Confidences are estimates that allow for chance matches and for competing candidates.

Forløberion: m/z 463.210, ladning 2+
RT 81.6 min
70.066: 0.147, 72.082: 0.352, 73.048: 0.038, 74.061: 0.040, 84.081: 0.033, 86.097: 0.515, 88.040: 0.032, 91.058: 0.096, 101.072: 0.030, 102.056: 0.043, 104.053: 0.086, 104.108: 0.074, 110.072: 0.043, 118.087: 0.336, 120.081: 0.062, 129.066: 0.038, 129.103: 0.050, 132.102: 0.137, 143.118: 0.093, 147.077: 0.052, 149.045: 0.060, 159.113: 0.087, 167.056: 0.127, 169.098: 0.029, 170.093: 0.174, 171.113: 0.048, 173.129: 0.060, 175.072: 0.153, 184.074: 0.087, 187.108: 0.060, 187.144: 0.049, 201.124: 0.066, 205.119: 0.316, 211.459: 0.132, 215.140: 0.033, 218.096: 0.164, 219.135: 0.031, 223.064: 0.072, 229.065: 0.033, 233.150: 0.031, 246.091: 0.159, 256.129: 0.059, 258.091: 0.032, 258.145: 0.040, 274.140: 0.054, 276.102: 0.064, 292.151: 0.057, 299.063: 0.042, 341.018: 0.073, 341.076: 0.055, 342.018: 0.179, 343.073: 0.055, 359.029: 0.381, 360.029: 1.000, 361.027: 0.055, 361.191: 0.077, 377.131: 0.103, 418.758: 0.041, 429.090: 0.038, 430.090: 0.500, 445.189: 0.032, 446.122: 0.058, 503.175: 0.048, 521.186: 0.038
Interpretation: NMMSGISSV [99%]
Elemental formula: C36H64N10O14S2 | Theoretical neutral mass: 924.4045 Da | Matched intensity: 33% | Backbone bonds with an ion: 6 of 8 | Protein: Casein kinase II subunit alpha (CSNK2A1, P68400) | Protein positions: 350-358
Fragment assignments:
  86.097 immonium L/I
  72.082 immonium V
  118.087 y(1)
  205.119 y(2)
  218.096 a(2)
  246.091 b(2)
  377.131 b(3)
  104.053 immonium M
  276.102 MSG internal
  187.108 y(2)-H2O
  292.151 y(3)
  274.140 y(3)-H2O
  503.175 b(5)-H2O
  258.145 SGI internal
  521.186 b(5)
  229.065 b(2)-NH3
  258.091 MSG-H2O internal

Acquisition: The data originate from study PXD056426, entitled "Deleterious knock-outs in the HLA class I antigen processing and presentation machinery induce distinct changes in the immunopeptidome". Taxon: Homo sapiens. Sample details: strain: HAP1; material: cultured cells; extract: HLA class I immunopeptides (W6/32 immunoprecipitation). Sample preparation did not include digestion with a protease. Data were collected with HCD fragmentation on Q Exactive HF.